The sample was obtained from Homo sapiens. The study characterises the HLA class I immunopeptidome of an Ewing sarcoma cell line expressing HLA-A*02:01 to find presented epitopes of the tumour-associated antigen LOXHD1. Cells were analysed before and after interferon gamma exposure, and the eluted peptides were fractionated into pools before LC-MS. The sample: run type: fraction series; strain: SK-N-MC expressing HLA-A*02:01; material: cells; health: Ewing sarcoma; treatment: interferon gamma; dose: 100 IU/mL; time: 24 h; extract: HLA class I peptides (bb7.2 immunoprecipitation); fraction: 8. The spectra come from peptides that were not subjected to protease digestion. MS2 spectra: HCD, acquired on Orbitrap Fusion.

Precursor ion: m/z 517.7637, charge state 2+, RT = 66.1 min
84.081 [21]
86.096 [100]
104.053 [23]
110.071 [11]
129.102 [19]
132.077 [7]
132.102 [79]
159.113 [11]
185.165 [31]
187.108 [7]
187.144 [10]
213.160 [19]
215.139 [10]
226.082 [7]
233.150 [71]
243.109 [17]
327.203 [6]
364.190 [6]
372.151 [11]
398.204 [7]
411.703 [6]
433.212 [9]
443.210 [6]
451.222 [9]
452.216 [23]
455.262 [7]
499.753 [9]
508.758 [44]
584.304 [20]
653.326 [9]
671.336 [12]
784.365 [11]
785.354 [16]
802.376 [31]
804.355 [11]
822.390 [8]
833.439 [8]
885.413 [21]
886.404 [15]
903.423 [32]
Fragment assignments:
y1 +L	132.10
y2 +T	233.15
y3 +M	364.19
y4 +S	451.22
b2 +VL	213.16
b3 +N	327.20
b4 +Q	455.26
b5 +E	584.30
b6 +S	671.34
b7 +M	802.38
b8 +T	903.42
y2-H2O	215.14
y4-H2O	433.21
y7-H2O	804.36
b6-H2O	653.33
b7-H2O	784.37
b7-NH3	785.35
b8-H2O	885.41
b8-NH3	886.40
a2	185.17
precursor-H2O++	508.76
internal NQ	243.11
internal NQE	372.15
L/I immonium	86.10
M immonium	104.05
Top candidate: VLNQESMTL
Certainty: 0.99
Calculated monoisotopic mass: 1033.5114 Da
Backbone bonds with an ion: 7 of 8
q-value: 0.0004
From protein: E3 ubiquitin-protein ligase DTX3L (DTX3L, Q8TDB6)
Residues: 484-492
Species: Homo sapiens
Neutral mass: 1033.513 Da